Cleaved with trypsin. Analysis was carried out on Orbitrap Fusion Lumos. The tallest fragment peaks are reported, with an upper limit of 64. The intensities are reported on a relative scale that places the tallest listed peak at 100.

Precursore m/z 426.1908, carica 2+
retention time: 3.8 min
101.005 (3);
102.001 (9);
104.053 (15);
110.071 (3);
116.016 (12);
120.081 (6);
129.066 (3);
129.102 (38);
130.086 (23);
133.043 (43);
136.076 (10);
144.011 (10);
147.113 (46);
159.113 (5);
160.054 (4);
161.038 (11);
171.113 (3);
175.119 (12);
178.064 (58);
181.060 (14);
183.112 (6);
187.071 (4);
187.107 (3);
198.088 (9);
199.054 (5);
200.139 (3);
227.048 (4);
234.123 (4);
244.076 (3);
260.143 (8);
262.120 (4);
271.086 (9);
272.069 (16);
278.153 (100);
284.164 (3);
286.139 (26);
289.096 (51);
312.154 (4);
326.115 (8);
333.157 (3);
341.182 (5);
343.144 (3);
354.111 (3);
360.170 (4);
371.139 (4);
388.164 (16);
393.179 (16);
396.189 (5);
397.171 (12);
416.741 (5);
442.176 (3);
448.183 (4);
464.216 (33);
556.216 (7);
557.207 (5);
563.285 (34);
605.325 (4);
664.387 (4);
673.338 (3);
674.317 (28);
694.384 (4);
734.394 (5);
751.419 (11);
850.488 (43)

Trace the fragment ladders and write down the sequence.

The precursor appears at m/z 426.1908 with charge 2+; its neutral mass is 850.367 Da.

y ions read from the C-terminal end; the starting point is water plus a proton (19.018):
y1 147.113: +128.095 = K
y2 278.153: +131.040 = M
y3 393.179: +115.026 = D
y4 464.216: +71.037 = A
y5 563.285: +99.069 = V
Between the last y ion and the whole peptide (MH+): 288.09 = a gap that could be C(+57.02) + Q

b series from the N-terminal end, starting value H+ (1.007):
b2 289.096: +288.089 = a gap that could be C(+57.02) + Q
b3 388.164: +99.068 = V

What the steps support is <gap 288.089>VADMK; they leave the rest open.

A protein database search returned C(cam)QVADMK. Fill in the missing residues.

The gap of 288.089 is C(cam)Q, calculated 288.089.
The whole peptide comes to 850.368 Da, against 850.367 measured.

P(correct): 0.99
Peak annotations: 147.113 is y1; 278.153 is y2; 393.179 is y3; 464.216 is y4; 563.285 is y5; 289.096 is b2; 388.164 is b3; 129.102 is y1-H2O; 130.086 is y1-NH3; 260.143 is y2-H2O; 673.338 is y6-H2O; 674.317 is y6-NH3; 271.086 is b2-H2O; 272.069 is b2-NH3; 371.139 is b3-NH3; 442.176 is b4-NH3; 556.216 is b5-H2O; 133.043 is a1; 360.170 is a3; 171.113 is internal VA; 187.071 is internal AD; 286.139 is internal VAD; 104.053 is imm M